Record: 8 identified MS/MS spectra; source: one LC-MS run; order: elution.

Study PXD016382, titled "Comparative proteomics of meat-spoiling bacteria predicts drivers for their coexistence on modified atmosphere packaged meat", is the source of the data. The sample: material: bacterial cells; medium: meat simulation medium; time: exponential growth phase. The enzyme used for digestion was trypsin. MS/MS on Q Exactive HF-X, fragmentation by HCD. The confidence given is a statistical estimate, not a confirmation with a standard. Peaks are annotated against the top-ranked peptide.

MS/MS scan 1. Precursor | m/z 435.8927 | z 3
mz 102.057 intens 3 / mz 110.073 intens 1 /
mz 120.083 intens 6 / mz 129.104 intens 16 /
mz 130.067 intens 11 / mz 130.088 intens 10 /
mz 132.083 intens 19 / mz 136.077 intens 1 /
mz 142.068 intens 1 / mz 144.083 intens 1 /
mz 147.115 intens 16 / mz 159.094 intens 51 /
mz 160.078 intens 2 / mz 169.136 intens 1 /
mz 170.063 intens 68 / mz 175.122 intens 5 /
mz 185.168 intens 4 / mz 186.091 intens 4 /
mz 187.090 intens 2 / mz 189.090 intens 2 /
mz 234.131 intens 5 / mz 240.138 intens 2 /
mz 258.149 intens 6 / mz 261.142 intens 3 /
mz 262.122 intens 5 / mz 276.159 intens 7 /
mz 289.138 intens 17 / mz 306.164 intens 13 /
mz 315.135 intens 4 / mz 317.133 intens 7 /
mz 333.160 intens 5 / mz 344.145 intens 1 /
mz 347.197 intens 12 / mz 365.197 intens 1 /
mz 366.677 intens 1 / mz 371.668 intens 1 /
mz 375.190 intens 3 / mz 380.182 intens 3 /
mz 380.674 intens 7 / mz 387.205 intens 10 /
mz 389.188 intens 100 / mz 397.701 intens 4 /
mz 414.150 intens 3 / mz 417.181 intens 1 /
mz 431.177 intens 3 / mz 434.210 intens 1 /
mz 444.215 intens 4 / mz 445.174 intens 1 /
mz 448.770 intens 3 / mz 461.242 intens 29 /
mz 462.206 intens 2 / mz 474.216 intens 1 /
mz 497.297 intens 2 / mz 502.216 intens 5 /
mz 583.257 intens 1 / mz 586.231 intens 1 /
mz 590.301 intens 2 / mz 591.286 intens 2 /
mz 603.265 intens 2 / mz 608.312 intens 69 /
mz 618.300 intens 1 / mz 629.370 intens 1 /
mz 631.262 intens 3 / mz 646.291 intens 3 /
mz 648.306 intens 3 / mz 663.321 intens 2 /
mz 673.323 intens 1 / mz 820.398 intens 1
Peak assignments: [(120.083, "F immonium"), (175.122, "y1"), (189.090, "a2"), (387.205, "y3"), (673.323, "b6"), (820.398, "b7")]
Best hit: SEDKVNFVPDR (confidence 90%)
Mass error: +15.4 ppm | Intensity explained: 4% | From protein: Valine--tRNA ligase (valS, A0A291C1F8) | Precursor neutral mass: 1304.656 Da | Residues whose order the peaks leave open: S1-N6, P9-D10

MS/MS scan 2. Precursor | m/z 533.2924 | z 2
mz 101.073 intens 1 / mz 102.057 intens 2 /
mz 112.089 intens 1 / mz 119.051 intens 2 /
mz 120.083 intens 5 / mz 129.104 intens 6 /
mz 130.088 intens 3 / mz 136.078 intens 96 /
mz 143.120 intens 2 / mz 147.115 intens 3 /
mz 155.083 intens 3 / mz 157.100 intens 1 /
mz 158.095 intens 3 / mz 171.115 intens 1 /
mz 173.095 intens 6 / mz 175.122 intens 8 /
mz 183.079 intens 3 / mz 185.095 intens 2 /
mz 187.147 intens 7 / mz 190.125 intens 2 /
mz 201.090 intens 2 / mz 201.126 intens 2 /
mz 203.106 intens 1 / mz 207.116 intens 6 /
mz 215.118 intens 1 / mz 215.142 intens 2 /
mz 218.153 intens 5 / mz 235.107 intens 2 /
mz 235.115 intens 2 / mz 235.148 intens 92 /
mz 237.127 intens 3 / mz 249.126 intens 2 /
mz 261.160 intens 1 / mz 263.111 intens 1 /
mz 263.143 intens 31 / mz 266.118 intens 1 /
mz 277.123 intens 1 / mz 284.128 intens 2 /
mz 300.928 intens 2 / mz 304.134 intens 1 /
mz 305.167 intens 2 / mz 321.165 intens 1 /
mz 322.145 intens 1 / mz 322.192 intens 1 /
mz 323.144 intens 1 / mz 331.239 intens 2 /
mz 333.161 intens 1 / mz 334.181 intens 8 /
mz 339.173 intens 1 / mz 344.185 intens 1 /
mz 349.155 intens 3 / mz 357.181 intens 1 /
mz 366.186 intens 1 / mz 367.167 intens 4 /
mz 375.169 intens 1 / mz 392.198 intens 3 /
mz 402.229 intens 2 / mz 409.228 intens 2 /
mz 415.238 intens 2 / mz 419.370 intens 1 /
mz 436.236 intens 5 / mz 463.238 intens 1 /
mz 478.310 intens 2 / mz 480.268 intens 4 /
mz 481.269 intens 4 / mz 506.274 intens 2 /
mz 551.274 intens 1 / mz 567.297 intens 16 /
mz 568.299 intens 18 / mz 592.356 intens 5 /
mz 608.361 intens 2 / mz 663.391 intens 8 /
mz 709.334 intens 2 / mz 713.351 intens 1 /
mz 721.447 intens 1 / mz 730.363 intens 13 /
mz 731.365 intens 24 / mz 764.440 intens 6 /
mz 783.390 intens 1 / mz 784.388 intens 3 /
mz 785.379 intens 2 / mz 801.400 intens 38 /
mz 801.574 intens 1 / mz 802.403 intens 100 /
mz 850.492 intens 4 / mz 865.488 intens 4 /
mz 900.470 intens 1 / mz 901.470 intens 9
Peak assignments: [(102.057, "a1"), (120.083, "F immonium"), (129.104, "y1-H2O"), (130.088, "y1-NH3"), (147.115, "y1"), (173.095, "a2"), (183.079, "b2-H2O"), (201.090, "b2"), (201.126, "y2-NH3"), (218.153, "y2"), (284.128, "b3-H2O"), (331.239, "y3"), (478.310, "y4"), (592.356, "y5"), (663.391, "y6"), (764.440, "y7"), (865.488, "y8")]
Best hit: EATTANFLAK (confidence 90%)
Mass error: +18.8 ppm | Intensity explained: 10% | From protein: MBL fold metallo-hydrolase (CNY62_11615, A0A1D2LHJ4) | Precursor neutral mass: 1064.570 Da | Residues whose order the peaks leave open: E1-A2
Further peaks fit a co-eluting peptide: YVAYSASFR [z=2] - y1 175.122, b2 263.143, y2 322.192, b3 334.181, y3 409.228, y5 567.297, y6 730.363, y7 801.400, y8 900.470

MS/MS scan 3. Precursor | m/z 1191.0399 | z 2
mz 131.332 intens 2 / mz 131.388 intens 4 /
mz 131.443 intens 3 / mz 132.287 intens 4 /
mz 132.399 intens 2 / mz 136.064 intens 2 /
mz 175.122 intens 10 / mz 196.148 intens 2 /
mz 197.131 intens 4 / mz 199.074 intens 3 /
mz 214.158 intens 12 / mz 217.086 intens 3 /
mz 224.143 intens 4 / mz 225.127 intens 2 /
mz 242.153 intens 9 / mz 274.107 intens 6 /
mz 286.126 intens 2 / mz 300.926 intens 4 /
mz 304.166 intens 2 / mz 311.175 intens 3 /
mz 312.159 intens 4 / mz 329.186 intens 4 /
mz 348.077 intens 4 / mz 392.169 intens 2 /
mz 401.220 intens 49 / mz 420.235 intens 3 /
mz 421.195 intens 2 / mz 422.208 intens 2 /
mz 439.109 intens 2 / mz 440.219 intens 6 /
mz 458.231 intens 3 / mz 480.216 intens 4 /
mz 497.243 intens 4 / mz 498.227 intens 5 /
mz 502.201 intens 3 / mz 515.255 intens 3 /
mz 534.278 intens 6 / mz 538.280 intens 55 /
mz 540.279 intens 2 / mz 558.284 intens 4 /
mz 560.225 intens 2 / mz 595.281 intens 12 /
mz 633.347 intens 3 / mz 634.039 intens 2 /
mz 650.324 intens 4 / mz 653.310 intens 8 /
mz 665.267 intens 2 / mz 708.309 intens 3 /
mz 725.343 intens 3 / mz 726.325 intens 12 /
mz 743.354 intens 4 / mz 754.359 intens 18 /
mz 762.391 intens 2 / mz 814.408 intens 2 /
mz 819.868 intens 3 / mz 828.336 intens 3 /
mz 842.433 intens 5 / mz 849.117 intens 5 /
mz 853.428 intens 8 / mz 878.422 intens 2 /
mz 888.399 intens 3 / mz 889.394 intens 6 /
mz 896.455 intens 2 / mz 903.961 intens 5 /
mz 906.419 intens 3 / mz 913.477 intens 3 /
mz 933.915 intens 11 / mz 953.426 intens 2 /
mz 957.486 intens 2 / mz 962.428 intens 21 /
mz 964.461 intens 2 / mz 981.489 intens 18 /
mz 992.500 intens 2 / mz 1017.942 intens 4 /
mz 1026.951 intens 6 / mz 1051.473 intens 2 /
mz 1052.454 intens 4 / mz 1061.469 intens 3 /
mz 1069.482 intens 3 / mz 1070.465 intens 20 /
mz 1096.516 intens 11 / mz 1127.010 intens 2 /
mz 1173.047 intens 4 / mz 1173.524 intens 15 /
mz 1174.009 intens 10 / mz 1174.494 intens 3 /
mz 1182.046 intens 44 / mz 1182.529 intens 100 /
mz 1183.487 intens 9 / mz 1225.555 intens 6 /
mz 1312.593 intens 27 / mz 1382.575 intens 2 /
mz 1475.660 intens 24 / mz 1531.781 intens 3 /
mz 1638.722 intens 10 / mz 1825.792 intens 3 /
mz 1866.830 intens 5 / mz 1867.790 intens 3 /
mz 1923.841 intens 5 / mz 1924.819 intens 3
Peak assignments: [(175.122, "y1"), (199.074, "int(SE-H2O)"), (214.158, "a2"), (217.086, "int(SE)"), (224.143, "b2-H2O"), (225.127, "b2-NH3"), (242.153, "b2"), (274.107, "int(SEG)"), (286.126, "int(GPM)"), (304.166, "y2"), (311.175, "b3-H2O"), (312.159, "b3-NH3"), (329.186, "b3"), (392.169, "int(PMY)"), (401.220, "y3"), (440.219, "b4-H2O"), (458.231, "b4"), (497.243, "b5-H2O"), (498.227, "b5-NH3"), (515.255, "b5"), (538.280, "y4"), (595.281, "b6-NH3"), (653.310, "y5"), (725.343, "b7-H2O"), (726.325, "b7-NH3"), (743.354, "b7"), (754.359, "y6"), (819.868, "y13^2"), (853.428, "y7"), (878.422, "a8"), (888.399, "b8-H2O"), (889.394, "b8-NH3"), (906.419, "b8"), (933.915, "y15^2"), (953.426, "y16-H2O^2"), (962.428, "y16^2"), (964.461, "y8-NH3"), (981.489, "y8"), (1017.942, "y17-H2O^2"), (1026.951, "y17^2"), (1051.473, "b9-H2O"), (1052.454, "b9-NH3"), (1061.469, "y18-H2O^2"), (1069.482, "b9"), (1070.465, "y18^2"), (1096.516, "y9"), (1127.010, "y19^2"), (1182.529, "precursor-NH3^2"), (1225.555, "y10"), (1312.593, "y11"), (1382.575, "b12-H2O"), (1475.660, "y12"), (1638.722, "y13"), (1825.792, "b16-H2O"), (1866.830, "y15"), (1923.841, "y16")]
Best hit: QLSEGPMYYSEDQVTDHPER (confidence 99%)
Mass error: +15.7 ppm | Intensity explained: 74% | From protein: GTPase Era (era, A0A2X0PX26) | Precursor neutral mass: 2380.065 Da | Residues whose order the peaks leave open: P6-M7

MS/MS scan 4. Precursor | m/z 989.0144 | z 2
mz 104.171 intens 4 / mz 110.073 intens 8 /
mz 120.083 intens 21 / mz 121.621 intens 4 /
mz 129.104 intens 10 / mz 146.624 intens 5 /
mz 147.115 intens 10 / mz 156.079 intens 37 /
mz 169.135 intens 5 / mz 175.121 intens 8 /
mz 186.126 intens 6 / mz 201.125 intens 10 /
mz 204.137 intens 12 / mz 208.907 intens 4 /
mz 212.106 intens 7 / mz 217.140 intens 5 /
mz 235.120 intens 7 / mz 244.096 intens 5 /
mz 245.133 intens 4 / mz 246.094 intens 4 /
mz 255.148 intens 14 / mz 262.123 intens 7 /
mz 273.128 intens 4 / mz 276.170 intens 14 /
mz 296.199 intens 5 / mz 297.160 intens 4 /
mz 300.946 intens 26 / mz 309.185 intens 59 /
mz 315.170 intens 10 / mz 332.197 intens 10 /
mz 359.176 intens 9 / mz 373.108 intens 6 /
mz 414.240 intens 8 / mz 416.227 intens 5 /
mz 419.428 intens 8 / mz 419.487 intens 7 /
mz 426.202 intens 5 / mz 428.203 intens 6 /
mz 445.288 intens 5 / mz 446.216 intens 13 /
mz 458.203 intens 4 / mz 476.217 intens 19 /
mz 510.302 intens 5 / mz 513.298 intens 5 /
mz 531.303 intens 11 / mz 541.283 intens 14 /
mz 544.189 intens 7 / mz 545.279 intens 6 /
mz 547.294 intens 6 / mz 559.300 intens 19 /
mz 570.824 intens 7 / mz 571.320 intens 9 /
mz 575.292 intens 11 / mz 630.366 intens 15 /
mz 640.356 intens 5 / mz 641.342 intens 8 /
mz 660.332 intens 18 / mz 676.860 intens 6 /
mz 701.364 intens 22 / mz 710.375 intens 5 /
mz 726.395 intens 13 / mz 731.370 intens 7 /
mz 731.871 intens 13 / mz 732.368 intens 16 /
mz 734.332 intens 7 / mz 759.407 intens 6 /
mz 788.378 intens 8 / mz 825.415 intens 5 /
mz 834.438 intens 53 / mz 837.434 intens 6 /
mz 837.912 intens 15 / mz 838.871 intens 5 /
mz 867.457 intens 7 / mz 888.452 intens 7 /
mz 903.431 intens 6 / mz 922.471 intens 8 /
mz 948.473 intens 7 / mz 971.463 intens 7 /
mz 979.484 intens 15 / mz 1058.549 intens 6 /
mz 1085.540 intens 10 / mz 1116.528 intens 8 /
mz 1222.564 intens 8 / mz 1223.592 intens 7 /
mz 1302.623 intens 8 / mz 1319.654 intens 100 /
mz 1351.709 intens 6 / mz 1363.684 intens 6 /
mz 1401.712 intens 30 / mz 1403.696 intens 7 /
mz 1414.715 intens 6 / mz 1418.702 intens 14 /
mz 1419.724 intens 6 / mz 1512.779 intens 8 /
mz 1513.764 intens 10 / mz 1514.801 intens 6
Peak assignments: [(110.073, "H immonium"), (129.104, "y1-H2O"), (147.115, "y1"), (186.126, "y2-H2O"), (204.137, "y2"), (217.140, "a2"), (245.133, "b2"), (315.170, "y3-NH3"), (332.197, "y3"), (359.176, "b3"), (414.240, "int(NSLV)"), (428.203, "b4-H2O"), (445.288, "y4"), (446.216, "b4"), (531.303, "a5"), (541.283, "b5-H2O"), (559.300, "b5"), (630.366, "y6"), (640.356, "b6-H2O"), (641.342, "b6-NH3"), (660.332, "y11^2"), (701.364, "y12-NH3^2"), (759.407, "y7"), (922.471, "y8"), (1085.540, "y9"), (1302.623, "y11-NH3"), (1319.654, "y11"), (1401.712, "y12-NH3"), (1418.702, "y12"), (1514.801, "y13-NH3")]
Best hit: LMNSLVPHYYEGQLQGK (confidence 99%)
Mass error: +16.0 ppm | Intensity explained: 39% | Precursor neutral mass: 1976.014 Da | Residues whose order the peaks leave open: L1-M2, P7-H8, G12-Q13

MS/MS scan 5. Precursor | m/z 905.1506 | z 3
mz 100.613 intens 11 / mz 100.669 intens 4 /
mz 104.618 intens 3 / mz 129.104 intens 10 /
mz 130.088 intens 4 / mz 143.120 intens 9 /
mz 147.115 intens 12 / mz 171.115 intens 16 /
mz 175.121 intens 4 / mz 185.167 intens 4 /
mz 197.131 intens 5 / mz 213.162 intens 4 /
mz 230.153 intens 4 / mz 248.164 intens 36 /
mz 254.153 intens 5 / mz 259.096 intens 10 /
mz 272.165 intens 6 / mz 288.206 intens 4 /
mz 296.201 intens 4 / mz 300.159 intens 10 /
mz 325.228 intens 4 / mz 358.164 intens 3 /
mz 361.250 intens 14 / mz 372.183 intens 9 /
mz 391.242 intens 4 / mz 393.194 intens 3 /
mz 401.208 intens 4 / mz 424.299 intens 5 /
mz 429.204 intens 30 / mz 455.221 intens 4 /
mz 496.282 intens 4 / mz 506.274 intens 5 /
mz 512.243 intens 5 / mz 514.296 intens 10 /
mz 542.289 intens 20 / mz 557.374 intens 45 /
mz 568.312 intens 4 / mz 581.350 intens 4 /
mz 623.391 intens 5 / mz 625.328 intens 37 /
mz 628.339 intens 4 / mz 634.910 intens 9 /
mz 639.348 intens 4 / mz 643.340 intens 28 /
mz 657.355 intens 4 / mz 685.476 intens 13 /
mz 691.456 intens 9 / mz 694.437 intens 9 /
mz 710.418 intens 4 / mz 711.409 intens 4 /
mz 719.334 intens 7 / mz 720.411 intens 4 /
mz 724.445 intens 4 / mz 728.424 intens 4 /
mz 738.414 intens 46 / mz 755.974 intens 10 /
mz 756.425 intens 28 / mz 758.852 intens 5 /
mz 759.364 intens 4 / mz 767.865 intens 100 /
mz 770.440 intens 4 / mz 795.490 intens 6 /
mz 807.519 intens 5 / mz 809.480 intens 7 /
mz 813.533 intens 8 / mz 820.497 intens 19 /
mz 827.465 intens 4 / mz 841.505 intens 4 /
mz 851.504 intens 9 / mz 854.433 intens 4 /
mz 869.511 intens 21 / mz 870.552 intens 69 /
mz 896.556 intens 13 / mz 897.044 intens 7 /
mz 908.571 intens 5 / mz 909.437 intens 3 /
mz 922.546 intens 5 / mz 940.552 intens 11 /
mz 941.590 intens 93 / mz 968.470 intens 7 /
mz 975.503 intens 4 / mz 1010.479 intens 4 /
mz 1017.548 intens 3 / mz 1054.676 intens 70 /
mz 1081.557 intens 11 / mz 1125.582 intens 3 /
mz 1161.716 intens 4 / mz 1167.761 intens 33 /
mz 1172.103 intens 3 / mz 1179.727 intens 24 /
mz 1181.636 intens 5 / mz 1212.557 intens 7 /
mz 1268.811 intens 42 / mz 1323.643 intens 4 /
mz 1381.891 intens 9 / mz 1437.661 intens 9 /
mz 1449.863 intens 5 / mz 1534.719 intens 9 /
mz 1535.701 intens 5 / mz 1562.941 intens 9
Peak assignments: [(143.120, "a2"), (171.115, "b2"), (175.121, "y1"), (254.153, "b3-H2O"), (272.165, "b3"), (288.206, "y2"), (296.201, "int(PVV)"), (325.228, "int(KPV)"), (358.164, "int(DEL)"), (424.299, "int(KPVV)"), (455.221, "y7^2"), (581.350, "b12-H2O^2"), (625.328, "b7-H2O"), (643.340, "b7"), (719.334, "y12^2"), (738.414, "b8-H2O"), (756.425, "b8"), (758.852, "y13-H2O^2"), (767.865, "y13^2"), (909.437, "y7"), (1010.479, "y8"), (1161.716, "b12-H2O"), (1172.103, "y21^2"), (1179.727, "b12"), (1212.557, "y10"), (1437.661, "y12"), (1534.719, "y13")]
Best hit: IGTVGTNIKPVVPPQSDTFETDELR (confidence 99%)
Mass error: +12.1 ppm | Intensity explained: 31% | Precursor neutral mass: 2712.430 Da | Residues whose order the peaks leave open: I1-G2, G5-N7, K9-V12, P14-Q15, S16-D17, F19-E23
Further peaks fit a co-eluting peptide: AVEELTLIAGQKPVITK [z=2] - y1 147.115, y2 248.164, b3 300.159, y3 361.250, b4 429.204, b5 542.289, y5 557.374, b8 869.511, y8 870.552, y9 941.590, y10 1054.676, y11 1167.761, y12 1268.811, y13 1381.891

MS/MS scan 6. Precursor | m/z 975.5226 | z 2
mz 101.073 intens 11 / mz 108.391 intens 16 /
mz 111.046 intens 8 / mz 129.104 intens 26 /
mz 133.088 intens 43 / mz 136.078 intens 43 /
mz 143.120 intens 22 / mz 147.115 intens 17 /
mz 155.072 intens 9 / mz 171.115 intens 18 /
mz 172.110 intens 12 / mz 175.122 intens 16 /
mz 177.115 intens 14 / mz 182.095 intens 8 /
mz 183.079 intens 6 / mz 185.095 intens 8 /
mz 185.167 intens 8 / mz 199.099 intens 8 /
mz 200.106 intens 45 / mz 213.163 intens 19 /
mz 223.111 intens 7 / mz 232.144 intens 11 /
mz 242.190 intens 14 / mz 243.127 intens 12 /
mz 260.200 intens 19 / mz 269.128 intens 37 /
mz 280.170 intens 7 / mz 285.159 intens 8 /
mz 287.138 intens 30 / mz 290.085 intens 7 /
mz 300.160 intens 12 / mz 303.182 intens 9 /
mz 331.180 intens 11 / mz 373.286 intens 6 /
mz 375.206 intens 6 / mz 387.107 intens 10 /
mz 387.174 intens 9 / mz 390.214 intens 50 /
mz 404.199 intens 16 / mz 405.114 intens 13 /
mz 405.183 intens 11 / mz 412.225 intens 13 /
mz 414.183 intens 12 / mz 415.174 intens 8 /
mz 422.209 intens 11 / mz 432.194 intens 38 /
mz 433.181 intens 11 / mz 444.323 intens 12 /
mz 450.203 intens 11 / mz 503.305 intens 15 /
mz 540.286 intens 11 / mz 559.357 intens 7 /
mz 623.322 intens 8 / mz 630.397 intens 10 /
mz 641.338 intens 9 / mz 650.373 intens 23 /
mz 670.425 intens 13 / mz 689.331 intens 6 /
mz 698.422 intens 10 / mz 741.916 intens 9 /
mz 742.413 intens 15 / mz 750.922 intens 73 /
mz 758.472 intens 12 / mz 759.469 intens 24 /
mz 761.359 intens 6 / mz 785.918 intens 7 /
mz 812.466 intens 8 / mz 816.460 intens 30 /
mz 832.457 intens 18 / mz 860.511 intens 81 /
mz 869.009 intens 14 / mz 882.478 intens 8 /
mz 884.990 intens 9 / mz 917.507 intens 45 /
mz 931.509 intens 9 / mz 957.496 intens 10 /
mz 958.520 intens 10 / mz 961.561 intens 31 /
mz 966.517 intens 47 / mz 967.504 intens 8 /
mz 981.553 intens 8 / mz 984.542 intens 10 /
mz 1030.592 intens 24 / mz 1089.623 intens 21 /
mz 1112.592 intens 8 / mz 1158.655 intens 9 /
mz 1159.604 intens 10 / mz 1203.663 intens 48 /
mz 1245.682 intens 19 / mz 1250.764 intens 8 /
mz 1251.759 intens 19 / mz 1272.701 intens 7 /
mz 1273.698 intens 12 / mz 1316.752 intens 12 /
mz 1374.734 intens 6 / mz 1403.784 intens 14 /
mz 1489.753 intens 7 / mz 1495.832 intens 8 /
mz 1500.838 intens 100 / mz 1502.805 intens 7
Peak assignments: [(101.073, "a1"), (136.078, "Y immonium"), (172.110, "a2"), (175.122, "y1"), (182.095, "b2-H2O"), (183.079, "b2-NH3"), (185.095, "int(PS)"), (200.106, "b2"), (232.144, "y2"), (269.128, "b3-H2O"), (287.138, "b3"), (303.182, "y3"), (390.214, "y4"), (412.225, "int(PSLN)"), (422.209, "a4"), (432.194, "b4-H2O"), (433.181, "b4-NH3"), (450.203, "b4"), (503.305, "y5"), (540.286, "int(PSLNQ)"), (641.338, "int(PSLNQT)"), (650.373, "y6"), (741.916, "y14-H2O^2"), (742.413, "y14-NH3^2"), (750.922, "y14^2"), (832.457, "y15^2"), (860.511, "y8"), (961.561, "y9"), (966.517, "precursor-H2O^2"), (1089.623, "y10"), (1203.663, "y11"), (1316.752, "y12"), (1403.784, "y13"), (1500.838, "y14")]
Best hit: QASYPSLNQTPIFISAGR (confidence 99%)
Mass error: +15.4 ppm | Intensity explained: 52% | From protein: Carboxylesterase (yodD, A0A1D2KER2) | Precursor neutral mass: 1949.031 Da | Residues whose order the peaks leave open: Q1-A2, P11-I12

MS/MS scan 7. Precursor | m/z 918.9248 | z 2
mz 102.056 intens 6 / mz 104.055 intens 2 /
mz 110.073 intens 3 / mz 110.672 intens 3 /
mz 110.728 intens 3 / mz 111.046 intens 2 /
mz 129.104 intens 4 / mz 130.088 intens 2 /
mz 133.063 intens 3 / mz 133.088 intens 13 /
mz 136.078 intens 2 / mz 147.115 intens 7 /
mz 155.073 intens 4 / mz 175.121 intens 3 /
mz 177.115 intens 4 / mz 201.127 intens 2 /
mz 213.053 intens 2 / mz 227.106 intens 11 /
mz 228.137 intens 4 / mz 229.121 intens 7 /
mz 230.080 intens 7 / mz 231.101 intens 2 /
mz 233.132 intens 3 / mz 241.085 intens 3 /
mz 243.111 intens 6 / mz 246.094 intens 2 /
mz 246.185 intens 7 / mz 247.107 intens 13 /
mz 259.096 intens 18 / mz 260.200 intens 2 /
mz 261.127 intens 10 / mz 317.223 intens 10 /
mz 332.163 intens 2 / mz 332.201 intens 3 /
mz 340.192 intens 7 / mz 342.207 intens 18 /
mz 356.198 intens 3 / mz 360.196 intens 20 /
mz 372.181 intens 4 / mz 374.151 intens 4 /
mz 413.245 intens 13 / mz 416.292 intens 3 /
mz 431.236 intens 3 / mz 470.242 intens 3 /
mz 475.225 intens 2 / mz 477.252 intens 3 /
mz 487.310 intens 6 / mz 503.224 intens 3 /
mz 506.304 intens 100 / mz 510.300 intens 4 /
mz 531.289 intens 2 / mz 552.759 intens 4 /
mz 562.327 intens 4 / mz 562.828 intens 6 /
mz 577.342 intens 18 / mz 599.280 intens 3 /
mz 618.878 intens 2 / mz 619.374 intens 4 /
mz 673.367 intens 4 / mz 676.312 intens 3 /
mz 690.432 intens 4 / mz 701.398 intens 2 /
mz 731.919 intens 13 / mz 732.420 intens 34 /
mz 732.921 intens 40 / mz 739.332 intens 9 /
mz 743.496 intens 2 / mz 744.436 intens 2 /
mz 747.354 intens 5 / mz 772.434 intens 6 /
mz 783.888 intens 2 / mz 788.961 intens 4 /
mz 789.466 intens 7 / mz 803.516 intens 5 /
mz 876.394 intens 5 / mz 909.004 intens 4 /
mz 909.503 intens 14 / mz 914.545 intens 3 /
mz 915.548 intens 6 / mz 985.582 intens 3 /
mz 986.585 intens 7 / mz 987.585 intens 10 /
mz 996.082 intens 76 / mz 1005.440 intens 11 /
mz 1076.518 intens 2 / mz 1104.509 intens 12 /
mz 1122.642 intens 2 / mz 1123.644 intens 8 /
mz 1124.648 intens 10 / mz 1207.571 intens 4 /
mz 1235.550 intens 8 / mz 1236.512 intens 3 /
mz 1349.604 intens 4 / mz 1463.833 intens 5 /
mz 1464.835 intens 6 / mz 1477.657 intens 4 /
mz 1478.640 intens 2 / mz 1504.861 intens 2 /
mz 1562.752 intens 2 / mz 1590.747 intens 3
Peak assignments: [(102.056, "E immonium"), (104.055, "M immonium"), (133.063, "y1"), (230.080, "y2-NH3"), (247.107, "y2"), (360.196, "y3"), (470.242, "y4-H2O"), (503.224, "b8^2"), (552.759, "b9^2"), (676.312, "b5"), (739.332, "b12^2"), (747.354, "b6"), (876.394, "b7"), (1005.440, "b8"), (1076.518, "a9"), (1104.509, "b9"), (1235.550, "b10"), (1349.604, "b11"), (1477.657, "b12"), (1562.752, "a13"), (1590.747, "b13")]
Best hit: REENFAEEVMNQINN (confidence 90%)
Mass error: +13.2 ppm | Intensity explained: 17% | From protein: Elongation factor Ts (tsf, A0A1D2K631) | Precursor neutral mass: 1835.835 Da | Residues whose order the peaks leave open: R1-F5

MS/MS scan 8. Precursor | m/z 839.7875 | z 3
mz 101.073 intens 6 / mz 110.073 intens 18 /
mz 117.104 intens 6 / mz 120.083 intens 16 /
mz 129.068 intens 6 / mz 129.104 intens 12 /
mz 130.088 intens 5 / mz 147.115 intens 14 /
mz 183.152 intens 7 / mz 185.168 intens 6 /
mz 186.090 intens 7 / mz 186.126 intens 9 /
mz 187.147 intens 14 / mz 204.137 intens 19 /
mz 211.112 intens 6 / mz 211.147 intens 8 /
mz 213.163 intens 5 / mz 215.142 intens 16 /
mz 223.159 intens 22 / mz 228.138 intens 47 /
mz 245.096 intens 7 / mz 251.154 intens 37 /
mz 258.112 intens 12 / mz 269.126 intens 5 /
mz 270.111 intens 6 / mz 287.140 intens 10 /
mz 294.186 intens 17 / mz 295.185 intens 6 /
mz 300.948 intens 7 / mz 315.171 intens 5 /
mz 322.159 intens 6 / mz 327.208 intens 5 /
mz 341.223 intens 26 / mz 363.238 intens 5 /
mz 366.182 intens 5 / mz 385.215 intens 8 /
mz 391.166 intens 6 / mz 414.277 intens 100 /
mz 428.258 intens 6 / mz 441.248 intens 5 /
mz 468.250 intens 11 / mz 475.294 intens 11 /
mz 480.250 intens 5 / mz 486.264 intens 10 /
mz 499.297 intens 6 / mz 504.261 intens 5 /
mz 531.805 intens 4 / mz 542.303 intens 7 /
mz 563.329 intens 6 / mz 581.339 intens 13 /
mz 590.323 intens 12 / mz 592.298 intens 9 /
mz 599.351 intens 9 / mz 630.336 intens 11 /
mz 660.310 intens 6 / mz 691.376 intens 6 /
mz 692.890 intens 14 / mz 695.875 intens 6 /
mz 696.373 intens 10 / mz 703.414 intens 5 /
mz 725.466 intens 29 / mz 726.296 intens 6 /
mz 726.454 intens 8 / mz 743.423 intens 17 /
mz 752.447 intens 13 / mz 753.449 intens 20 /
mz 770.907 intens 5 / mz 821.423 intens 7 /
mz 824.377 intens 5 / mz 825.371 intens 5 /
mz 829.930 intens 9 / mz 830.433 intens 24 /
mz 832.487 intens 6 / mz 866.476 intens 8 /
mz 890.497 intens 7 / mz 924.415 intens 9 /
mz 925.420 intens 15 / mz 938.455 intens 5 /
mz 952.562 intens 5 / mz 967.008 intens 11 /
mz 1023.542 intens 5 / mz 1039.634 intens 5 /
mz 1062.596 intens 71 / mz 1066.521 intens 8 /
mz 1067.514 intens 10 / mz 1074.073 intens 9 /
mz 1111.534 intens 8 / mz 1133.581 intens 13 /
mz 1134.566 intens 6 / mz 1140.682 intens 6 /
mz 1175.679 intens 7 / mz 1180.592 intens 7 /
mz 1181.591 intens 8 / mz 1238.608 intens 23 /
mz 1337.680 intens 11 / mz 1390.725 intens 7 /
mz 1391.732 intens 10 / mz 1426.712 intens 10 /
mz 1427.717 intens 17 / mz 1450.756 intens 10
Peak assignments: [(101.073, "Q immonium"), (120.083, "F immonium"), (129.104, "y1-H2O"), (130.088, "y1-NH3"), (147.115, "y1"), (186.126, "b2"), (204.137, "y2"), (315.171, "b3"), (363.238, "y7^2"), (391.166, "int(FQD)"), (414.277, "y4"), (428.258, "b4"), (499.297, "b5"), (630.336, "b6"), (660.310, "int(PM[Oxidation]TSLN)"), (692.890, "y13^2"), (725.466, "y7"), (743.423, "b7"), (890.497, "b8"), (1039.634, "y10"), (1133.581, "b10"), (1140.682, "y11")]
Best hit: GKEIAMIFQDPM[Oxidation]TSLNPTIPIGK (confidence 99%)
Mass error: +15.4 ppm | Intensity explained: 27% | From protein: ABC transporter ATP-binding protein (oppD, A0A1D2K3E4) | Precursor neutral mass: 2516.341 Da | Residues whose order the peaks leave open: G1-K2, Q9-D10, P11-M12, S14-N16, P17-I19, P20-I21